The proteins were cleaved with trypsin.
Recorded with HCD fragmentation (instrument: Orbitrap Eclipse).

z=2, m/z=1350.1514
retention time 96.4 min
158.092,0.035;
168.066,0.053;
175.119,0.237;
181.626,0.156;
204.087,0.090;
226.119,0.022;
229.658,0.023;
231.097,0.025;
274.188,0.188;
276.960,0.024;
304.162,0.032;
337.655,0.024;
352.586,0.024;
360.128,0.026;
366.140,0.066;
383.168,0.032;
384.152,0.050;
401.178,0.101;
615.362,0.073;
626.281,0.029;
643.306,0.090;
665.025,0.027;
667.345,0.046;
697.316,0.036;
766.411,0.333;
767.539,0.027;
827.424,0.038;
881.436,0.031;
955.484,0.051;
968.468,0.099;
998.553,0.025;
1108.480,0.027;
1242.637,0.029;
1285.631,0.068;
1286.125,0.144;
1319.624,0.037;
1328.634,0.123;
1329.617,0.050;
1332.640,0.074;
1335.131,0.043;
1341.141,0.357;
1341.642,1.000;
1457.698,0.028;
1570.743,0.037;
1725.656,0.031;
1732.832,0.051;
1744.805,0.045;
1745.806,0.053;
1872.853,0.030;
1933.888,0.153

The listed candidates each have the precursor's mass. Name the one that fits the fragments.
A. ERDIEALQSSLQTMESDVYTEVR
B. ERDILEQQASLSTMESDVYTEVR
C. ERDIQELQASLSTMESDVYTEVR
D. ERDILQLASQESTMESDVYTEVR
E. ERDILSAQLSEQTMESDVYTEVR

Candidate A: ERDIEALQSSLQTMESDVYTEVR. A count of matched b and y ions gives 16 for A, 10 for B, 10 for C, 10 for D and 11 for E.

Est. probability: 0.99
Annotation: p-NH3 2+ (1341.642), p-H2O 2+ (1341.141), y6 (766.411), y1 (175.119), y2 (274.188), b17 (1933.888), y22 2+ isotope (1286.125), b3 (401.178), y8 (968.468), b5 (643.306), y22 2+ (1285.631), y15 isotope (1745.806), b8 (955.484), b3-NH3 (384.152), y5 (667.345), y15 (1744.805), b7 (827.424), y13 (1570.743), b6-NH3 (697.316), y1-NH3 (158.092), b3-H2O (383.168), y7 (881.436), y16 (1872.853), b11 (1242.637), b5-NH3 (626.281), int(TE) (231.097)